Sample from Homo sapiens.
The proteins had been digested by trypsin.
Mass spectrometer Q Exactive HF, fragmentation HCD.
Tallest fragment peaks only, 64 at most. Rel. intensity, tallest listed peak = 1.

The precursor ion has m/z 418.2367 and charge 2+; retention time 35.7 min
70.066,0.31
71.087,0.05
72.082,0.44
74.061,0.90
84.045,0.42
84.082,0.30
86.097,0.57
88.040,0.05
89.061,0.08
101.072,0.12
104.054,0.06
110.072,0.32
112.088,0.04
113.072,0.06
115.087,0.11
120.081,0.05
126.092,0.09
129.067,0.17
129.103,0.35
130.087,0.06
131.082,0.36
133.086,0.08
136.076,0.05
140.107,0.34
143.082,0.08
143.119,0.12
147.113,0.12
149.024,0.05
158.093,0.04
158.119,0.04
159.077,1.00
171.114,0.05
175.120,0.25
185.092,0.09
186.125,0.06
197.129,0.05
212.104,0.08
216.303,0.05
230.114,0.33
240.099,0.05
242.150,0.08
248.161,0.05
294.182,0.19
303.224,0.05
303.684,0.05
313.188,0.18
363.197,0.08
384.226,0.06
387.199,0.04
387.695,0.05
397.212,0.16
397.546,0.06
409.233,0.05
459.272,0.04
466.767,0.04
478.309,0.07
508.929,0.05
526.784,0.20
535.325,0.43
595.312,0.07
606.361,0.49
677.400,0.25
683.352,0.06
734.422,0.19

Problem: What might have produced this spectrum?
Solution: TGAAGK(prop)FK [0.90]

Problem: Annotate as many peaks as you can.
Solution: 147.113 [y1]; 294.182 [y2]; 478.309 [y3]; 535.325 [y4]; 606.361 [y5]; 303.684 [y5++]; 677.400 [y6]; 734.422 [y7]; 159.077 [b2]; 230.114 [b3]; 129.103 [y1-H2O]; 130.087 [y1-NH3]; 212.104 [b3-H2O]; 74.061 [a1]; 131.082 [a2]; 409.233 [precursor-H2O++]; 101.072 [int GA-CO]; 115.087 [int AA-CO]; 129.067 [int GA]; 143.082 [int AA]; 242.150 [int GK(prop)]; 313.188 [int AGK(prop)]; 384.226 [int AAGK(prop)]; 84.082 [K-NH3 immonium]; 120.081 [F immonium]

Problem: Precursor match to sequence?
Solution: Theoretical m/z 418.2373; mass error -1.3 ppm.

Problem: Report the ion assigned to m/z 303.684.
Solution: Peak m/z 303.684 -> y5++: the last 5 residues (AGKFK), charge 2+.

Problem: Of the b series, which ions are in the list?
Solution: b2 and b3.